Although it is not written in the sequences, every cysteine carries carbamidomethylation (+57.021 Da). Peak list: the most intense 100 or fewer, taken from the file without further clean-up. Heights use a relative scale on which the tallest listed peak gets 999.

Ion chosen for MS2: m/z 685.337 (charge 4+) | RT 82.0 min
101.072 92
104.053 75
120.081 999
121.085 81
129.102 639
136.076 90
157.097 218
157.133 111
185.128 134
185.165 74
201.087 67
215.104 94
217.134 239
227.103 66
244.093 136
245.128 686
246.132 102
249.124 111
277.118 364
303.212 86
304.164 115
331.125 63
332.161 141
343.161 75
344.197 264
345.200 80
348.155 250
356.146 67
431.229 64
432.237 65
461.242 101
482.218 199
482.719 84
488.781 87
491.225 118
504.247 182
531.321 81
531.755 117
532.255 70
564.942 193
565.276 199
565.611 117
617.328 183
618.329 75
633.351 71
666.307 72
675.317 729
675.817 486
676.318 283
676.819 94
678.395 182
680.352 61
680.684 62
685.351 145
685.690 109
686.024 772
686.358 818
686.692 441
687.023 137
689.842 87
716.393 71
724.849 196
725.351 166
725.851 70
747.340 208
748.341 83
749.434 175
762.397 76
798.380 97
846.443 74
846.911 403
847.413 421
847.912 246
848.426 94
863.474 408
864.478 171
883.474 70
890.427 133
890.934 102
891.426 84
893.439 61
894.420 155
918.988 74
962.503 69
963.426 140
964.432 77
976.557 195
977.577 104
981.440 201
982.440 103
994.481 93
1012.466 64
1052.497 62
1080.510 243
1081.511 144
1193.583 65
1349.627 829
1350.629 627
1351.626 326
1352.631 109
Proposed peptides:
1) GVFEAIVDQSPFVPEETMEEQKTK [0.99]
Modified residues: none; Elemental formula: C121H188N28O42S; Theoretical neutral mass: 2737.3157 Da; Intensity explained: 64%; Protein's organism: Homo sapiens; Order not shown by the fragments: G1-V2, E4-A5, D8-Q9, P14-E16, E20-K24
Fragment matches:
- y5, 633.351
- y6, 762.397
- y7, 893.439
- y8, 994.481
- y11, 1349.627
- y11^2, 675.317
- y12^2, 724.849
- y13^2, 798.380
- y14^2, 846.911
- y14^3, 564.942
- y15^2, 890.427
- b2, 157.097
- b3, 304.164
- b5, 504.247
- b6, 617.328
- b7, 716.393
- y11-H2O^2, 666.307
- y18-H2O^2, 1052.497
- a2, 129.102
- internal AI-CO, 157.133
- internal AI, 185.128
- internal EA, 201.087
- internal VD, 215.104
- internal PF-CO, 217.134
- internal PE, 227.103
- internal DQ, 244.093
- internal PF, 245.128
- internal FE-CO, 249.124
- internal FE, 277.118
- internal DQS, 331.125
- internal SPF, 332.161
- internal VDQ, 343.161
- internal PFV, 344.197
- internal FEA, 348.155
- internal PEE, 356.146
- internal SPFV, 431.229
- internal FEAI, 461.242
- Q immonium, 101.072
- M immonium, 104.053
- F immonium, 120.081
- F immonium 13C, 121.085
- internal PF 13C, 246.132
- internal PFV 13C, 345.200
- y14^3 13C, 565.276
- y14^3 13C2, 565.611
- b6 13C, 618.329
- y11^2 13C, 675.817
- y11^2 13C2, 676.318
- y11^2 13C3, 676.819
- y12^2 13C, 725.351
- y12^2 13C2, 725.851
- y14^2 13C, 847.413
- y14^2 13C2, 847.912
- y15^2 13C, 890.934
- y11 13C, 1350.629
- y11 13C2, 1351.626
- y11 13C3, 1352.631

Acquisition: Organism of origin: Homo sapiens. Recorded for this sample: extract: whole proteome; method: triplex SILAC (light/medium/heavy), basic reversed-phase fractionation, Q Exactive; silac mix: light DMSO, medium lenalidomide 1 uM, heavy lenalidomide 10 uM; fraction: 06. Enzyme: trypsin. Peptides were fragmented with HCD.